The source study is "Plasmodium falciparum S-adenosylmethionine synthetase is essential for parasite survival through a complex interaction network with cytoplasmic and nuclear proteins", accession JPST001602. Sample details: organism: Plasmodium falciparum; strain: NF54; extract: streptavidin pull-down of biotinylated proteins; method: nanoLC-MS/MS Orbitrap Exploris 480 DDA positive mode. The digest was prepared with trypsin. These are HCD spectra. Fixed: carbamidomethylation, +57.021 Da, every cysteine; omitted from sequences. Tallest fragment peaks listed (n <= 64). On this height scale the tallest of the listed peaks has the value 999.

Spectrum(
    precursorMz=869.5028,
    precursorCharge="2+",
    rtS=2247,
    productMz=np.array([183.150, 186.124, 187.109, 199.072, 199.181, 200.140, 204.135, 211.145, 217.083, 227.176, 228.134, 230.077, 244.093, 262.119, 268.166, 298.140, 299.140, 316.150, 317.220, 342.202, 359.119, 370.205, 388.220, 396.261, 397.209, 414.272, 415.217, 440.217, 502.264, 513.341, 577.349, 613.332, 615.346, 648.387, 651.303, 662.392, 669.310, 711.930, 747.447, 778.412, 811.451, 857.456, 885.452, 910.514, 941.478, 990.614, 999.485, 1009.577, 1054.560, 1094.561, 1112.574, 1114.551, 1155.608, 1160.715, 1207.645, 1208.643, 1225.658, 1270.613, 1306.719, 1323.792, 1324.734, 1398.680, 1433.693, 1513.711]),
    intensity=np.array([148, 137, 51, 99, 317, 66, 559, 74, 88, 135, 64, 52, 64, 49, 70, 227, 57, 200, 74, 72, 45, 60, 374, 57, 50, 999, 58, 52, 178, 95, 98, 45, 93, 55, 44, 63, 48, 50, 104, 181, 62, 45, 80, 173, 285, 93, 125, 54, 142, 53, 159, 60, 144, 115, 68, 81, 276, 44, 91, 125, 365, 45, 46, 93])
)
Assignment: ESVVYGLHNLLVPIGK 99%
PTMs: none
Calculated monoisotopic mass: 1736.9825 Da
Precursor mass error: +4.9 ppm
Share of listed intensity explained: 61%
Observed mass: 1736.991 Da
Peaks accounted for: 183.150 PI-CO internal, 186.124 y2-H2O, 187.109 y2-NH3, 199.072 b2-H2O, 200.140 NL-CO internal, 204.135 y2, 211.145 PI internal, 217.083 b2, 228.134 NL internal, 268.166 PIG internal, 298.140 b3-H2O, 316.150 b3, 317.220 y3, 396.261 y4-H2O, 397.209 b4-H2O, 414.272 y4, 415.217 b4, 513.341 y5, 613.332 b11++, 662.392 y12++, 711.930 y13++, 857.456 a8, 885.452 b8, 990.614 y9, 999.485 b9, 1094.561 b10-H2O, 1112.574 b10, 1160.715 y11, 1207.645 b11-H2O, 1208.643 b11-NH3, 1225.658 b11, 1306.719 b12-H2O, 1323.792 y12, 1324.734 b12
Likely interfering peptide: LLDNETLYYLNPSGK, charge 2, m/z 870.45; its peaks: 227.176 b2, 342.202 b3, 388.220 y4, 502.264 y5, 615.346 y6, 778.412 y7, 941.478 y8, 1054.560 y9, 1155.608 y10, 1513.711 y13